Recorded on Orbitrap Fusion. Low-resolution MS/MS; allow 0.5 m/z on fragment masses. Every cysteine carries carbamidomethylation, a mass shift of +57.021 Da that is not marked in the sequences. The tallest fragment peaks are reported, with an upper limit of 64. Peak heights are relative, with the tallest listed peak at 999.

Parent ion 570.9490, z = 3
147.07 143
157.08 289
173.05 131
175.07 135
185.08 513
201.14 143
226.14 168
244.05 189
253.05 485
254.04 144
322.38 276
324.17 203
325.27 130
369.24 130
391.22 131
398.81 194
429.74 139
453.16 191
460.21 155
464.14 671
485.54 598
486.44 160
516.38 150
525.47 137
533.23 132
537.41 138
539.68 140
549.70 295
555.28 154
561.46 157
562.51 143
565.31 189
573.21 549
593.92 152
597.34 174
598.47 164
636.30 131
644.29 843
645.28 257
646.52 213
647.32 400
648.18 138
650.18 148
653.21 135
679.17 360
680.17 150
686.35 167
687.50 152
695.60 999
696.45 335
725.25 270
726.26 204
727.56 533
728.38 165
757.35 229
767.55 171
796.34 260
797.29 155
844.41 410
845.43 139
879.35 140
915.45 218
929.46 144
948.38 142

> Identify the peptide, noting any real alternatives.
DHAATTAGAASLAGGHHR[+10.0083] (prob. 0.99)

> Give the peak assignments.
185.08 (y1), 516.38 (y4), 573.21 (y5), 644.29 (y6), 757.35 (y7), 844.41 (y8), 915.45 (y9), 253.05 (b2), 324.17 (b3), 725.25 (b8), 796.34 (b9), 398.81 (b9^2+), 695.60 (b16^2+), 464.14 (b16^3+), 555.28 (y5-H2O), 645.28 (y6 isotope), 797.29 (b9 isotope), 845.43 (y8 isotope)

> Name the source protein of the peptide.
General transcription factor IIE subunit 1 (GTF2E1, P29083), residues 219 to 236.

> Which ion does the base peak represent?
The ion b16^2+ accounts for m/z 695.60: the first 16 residues (DHAATTAGAASLAGGH), charge 2+.

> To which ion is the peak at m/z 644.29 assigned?
m/z 644.29: y6, the last 6 residues (AGGHHR), charge 1+.